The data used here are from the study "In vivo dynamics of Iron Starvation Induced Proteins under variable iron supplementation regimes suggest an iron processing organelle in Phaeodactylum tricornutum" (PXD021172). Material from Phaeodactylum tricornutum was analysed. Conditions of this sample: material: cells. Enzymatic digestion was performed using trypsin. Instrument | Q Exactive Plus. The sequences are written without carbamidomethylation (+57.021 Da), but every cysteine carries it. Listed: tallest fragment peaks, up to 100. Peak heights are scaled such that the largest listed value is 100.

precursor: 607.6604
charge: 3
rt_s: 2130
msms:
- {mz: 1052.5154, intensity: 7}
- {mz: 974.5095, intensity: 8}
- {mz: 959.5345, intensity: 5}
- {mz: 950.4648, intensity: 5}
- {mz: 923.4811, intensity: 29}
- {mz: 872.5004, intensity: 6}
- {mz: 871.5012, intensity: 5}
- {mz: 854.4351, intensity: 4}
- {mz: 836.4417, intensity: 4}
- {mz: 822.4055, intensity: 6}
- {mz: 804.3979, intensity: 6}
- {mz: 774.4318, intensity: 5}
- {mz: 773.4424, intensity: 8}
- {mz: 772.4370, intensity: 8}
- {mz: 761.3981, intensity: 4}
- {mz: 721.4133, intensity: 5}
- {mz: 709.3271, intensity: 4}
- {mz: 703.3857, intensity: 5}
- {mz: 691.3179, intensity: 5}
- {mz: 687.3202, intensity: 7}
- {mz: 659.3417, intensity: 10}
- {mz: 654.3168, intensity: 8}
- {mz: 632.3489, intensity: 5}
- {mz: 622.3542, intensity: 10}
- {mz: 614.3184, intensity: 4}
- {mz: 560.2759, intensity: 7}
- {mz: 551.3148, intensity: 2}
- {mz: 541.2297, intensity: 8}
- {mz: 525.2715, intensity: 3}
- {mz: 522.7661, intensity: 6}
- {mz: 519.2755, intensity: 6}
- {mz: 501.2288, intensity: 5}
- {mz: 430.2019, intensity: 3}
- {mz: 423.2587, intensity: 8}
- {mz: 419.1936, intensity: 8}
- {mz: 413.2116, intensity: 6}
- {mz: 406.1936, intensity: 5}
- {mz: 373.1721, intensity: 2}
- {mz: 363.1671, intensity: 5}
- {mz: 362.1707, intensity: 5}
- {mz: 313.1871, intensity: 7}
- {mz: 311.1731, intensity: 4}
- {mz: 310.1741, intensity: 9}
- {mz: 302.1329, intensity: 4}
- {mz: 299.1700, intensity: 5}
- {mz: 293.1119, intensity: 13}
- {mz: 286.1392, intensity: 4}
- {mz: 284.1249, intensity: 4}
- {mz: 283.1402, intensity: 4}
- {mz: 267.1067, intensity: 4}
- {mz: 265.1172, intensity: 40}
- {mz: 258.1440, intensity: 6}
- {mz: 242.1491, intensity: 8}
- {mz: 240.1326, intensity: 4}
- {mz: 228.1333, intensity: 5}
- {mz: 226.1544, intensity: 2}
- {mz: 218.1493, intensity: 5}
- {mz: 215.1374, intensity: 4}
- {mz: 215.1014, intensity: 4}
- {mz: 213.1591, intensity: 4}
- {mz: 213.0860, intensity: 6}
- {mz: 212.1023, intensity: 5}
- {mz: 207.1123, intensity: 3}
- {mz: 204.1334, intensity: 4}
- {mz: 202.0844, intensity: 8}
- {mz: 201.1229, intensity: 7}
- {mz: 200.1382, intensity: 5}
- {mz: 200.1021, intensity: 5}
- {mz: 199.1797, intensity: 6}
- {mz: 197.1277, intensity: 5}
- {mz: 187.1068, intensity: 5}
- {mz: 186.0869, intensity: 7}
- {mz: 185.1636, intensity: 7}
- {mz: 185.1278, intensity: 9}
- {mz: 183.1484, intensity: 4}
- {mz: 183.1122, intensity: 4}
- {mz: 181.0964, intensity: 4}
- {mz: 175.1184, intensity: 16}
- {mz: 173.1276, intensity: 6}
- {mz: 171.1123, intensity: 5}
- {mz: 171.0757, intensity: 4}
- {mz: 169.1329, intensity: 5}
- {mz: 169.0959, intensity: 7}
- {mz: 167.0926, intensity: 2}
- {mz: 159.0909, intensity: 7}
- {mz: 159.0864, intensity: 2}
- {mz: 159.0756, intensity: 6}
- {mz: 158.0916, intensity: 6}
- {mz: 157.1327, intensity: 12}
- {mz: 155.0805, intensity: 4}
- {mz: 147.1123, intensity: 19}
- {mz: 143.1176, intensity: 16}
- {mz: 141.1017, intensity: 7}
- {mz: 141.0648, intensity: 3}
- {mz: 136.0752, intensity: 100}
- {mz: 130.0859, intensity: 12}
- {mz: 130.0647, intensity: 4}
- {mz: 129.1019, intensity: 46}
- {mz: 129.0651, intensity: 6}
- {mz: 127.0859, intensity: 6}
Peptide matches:
1) IPGRDDPAQVIVFHEK (99%)
Modified residues: none; Molecular formula: C82H129N23O24; Calculated mass: 1819.9581 Da; Error: +0.7 ppm; Bonds covered: 9 of 15; Protein: Clathrin heavy chain linker core motif domain-containing protein (PTTT1_LOCUS16091, A0A8J9S407); Location: 190-205
What each peak is:
129.1019: y1-H2O
147.1123: y1
130.0859: y1-NH3
659.3417: y5
772.4370: y6
654.3168: b6
560.2759: y4
804.3979: b8-H2O
413.2116: y3
258.1440: y2-H2O
822.4055: b8
950.4648: b9
871.5012: y7
854.4351: y15 2+
183.1484: a2
207.1123: y3 2+
525.2715: b10 2+